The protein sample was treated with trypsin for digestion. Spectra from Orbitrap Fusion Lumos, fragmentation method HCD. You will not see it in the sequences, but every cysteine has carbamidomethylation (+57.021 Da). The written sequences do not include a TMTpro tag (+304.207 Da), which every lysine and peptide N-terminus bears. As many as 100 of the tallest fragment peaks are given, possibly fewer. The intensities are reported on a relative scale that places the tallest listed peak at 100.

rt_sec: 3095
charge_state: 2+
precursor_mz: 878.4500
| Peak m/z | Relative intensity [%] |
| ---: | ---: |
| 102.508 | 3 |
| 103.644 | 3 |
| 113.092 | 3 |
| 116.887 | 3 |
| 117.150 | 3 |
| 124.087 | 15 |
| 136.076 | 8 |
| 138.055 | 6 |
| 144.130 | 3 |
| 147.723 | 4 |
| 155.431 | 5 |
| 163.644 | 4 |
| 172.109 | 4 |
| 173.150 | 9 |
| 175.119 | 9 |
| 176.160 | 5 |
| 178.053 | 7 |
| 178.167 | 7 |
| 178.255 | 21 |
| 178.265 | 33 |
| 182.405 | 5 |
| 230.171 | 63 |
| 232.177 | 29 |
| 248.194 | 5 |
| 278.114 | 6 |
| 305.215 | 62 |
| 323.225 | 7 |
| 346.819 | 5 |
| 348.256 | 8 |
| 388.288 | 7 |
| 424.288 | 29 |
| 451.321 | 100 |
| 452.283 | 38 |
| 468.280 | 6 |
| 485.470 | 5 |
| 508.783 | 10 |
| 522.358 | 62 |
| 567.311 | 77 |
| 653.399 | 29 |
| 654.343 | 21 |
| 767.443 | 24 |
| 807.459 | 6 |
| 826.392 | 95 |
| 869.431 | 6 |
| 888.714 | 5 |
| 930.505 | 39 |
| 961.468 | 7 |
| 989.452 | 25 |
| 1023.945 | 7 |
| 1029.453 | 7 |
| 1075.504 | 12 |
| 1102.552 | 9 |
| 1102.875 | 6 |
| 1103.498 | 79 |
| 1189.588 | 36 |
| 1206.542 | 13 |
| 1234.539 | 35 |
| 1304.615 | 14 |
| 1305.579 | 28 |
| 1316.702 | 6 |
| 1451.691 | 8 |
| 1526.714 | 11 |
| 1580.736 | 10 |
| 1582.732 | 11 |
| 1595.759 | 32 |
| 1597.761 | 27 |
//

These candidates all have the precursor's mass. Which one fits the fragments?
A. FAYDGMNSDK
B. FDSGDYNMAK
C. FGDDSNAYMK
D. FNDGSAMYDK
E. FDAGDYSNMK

B

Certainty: 0.99
Identified fragments: 451.321 (y1), 522.358 (y2), 653.399 (y3), 767.443 (y4), 930.505 (y5), 1102.552 (y7), 1189.588 (y8), 1304.615 (y9), 452.283 (b1), 567.311 (b2), 654.343 (b3), 826.392 (b5), 989.452 (b6), 1103.498 (b7), 1234.539 (b8), 1305.579 (b9), 424.288 (a1), 1075.504 (a7), 1206.542 (a8), 278.114 (internal YN), 136.076 (imm. Y), 305.215 (whole tag)